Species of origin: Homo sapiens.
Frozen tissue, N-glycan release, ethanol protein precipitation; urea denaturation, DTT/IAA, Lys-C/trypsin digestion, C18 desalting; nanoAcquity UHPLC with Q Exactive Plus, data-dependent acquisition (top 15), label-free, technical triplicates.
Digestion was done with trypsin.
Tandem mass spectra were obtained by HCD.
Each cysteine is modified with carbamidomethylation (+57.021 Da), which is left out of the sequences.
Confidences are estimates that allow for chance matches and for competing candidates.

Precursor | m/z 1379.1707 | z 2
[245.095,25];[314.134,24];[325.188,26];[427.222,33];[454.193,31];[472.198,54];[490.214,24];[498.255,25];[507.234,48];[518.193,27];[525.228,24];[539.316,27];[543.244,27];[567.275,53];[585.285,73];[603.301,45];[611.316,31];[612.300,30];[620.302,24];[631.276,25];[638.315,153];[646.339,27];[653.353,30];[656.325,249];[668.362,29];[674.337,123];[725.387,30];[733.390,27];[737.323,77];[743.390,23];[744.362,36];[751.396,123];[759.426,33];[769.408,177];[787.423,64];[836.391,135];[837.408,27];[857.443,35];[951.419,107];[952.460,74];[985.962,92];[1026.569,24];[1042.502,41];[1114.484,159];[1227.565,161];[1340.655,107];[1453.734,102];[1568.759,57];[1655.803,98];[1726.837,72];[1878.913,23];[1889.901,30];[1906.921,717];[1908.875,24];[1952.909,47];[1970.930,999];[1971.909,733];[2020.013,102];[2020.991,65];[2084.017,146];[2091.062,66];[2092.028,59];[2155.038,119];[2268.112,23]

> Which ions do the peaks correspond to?
245.095 → internal PM(ox)
472.198 → b5-H2O
490.214 → b5
507.234 → y4
518.193 → internal PM(ox)ASD
585.285 → b6-H2O
603.301 → b6
631.276 → internal PM(ox)ASDL
646.339 → a7
656.325 → b7-H2O
674.337 → b7
737.323 → y6
759.426 → a8
769.408 → b8-H2O
787.423 → b8
836.391 → y7
951.419 → y8
985.962 → y17(2+)
1042.502 → y18(2+)
1114.484 → y9
1227.565 → y10
1340.655 → y11
1453.734 → y12
1568.759 → y13
1655.803 → y14
1726.837 → y15
1906.921 → y17-CH4SO
1952.909 → y17-H2O
1970.930 → y17
2020.013 → y18-CH4SO
2020.991 → b19
2084.017 → y18
2155.038 → y19
2268.112 → y20

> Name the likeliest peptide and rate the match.
1) GTETTLALPM(ox)ASDLLLYDVTENSMR - very strong, 99%

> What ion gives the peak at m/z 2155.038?
Identity of m/z 2155.038: y19 - the last 19 residues (ALPMASDLLLYDVTENSMR), charge 1+.